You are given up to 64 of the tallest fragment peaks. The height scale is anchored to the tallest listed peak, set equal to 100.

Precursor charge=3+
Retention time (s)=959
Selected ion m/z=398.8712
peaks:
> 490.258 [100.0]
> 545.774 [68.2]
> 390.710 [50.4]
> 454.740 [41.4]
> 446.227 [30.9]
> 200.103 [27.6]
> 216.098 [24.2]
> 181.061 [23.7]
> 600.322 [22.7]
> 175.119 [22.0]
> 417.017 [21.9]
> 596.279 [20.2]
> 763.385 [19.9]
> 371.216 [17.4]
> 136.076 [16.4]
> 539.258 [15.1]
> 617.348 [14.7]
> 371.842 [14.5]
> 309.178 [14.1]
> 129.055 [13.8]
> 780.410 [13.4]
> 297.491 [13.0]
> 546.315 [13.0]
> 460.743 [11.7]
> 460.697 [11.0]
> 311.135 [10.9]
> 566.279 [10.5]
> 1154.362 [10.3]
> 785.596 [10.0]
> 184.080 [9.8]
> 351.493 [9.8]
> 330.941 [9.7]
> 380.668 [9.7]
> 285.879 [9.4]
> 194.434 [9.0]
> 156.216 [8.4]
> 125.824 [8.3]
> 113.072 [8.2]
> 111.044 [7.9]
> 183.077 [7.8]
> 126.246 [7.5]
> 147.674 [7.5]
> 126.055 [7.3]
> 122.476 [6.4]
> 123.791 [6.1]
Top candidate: SQAQYAGTGRR (99%)
Molecular formula: C48H79N19O17; Precursor mass error: +1.4 ppm; Matched intensity: 61%; Protein: Small ribosomal subunit protein uS9 (rpsI, Q97SN4); Location: 2-12; Taxon: Streptococcus pneumoniae; Measured neutral mass: 1193.592 Da; Residues whose order the peaks leave open: S1-Q2, G7-R10
Labelled peaks: 490.258: y9^2, 545.774: y10-17^2, 390.710: y7^2, 454.740: y8^2, 446.227: y8-17^2, 200.103: int. QA, 216.098: b2, 600.322: y6-17, 175.119: y1, 763.385: y7-17, 371.216: y3-17, 136.076: imm(Y), 617.348: y6, 309.178: y6^2, 780.410: y7, 546.315: y5

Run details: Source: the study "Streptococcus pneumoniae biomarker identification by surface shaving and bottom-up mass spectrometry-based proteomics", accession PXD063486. Derived from Streptococcus pneumoniae. Digest: trypsin.